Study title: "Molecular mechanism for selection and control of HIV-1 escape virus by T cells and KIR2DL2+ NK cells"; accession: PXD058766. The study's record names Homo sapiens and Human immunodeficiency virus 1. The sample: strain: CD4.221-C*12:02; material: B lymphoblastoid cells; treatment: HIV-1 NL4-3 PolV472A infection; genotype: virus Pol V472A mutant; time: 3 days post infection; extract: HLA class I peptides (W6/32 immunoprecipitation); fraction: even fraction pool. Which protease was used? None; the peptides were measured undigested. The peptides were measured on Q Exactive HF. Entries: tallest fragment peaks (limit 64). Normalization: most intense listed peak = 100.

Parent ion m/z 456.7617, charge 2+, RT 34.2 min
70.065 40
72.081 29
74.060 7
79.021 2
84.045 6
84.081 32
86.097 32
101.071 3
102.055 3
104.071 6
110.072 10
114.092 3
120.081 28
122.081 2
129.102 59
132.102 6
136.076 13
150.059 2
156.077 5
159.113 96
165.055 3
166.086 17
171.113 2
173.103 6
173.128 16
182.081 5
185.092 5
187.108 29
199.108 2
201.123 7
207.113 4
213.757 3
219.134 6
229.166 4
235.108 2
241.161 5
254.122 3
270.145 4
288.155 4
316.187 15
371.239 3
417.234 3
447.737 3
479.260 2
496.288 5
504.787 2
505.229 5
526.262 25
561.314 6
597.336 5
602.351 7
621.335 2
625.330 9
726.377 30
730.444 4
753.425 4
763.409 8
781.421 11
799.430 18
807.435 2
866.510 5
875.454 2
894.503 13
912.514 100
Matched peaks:
  70.065 imm. P
  74.060 imm. T
  84.045 a1
  84.081 imm. K-NH3
  86.097 imm. L/I
  101.071 imm. Q
  114.092 y1-H2O
  132.102 y1
  201.123 y2-H2O
  219.134 y2
  316.187 y3
  417.234 y4
  479.260 b5-NH3
  496.288 b5
  597.336 b6
  602.351 y6
  730.444 y7
  753.425 a8
  763.409 b8-H2O
  781.421 b8
  912.514 p
Ranking: {"[-17.0265]-QAKGKTPSL": "99%"}
Modifications: cyclisation to pyroglutamate on the N-terminus | Molecular formula: C40H69N11O13 | Monoisotopic mass: 911.5076 Da | Error: +1.3 ppm | Backbone bonds with an ion: 6 of 8 | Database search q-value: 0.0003 | From protein: Signal transducer and activator of transcription 2 (STAT2, P52630) | Residues: 180-188 | Neutral mass: 911.509 Da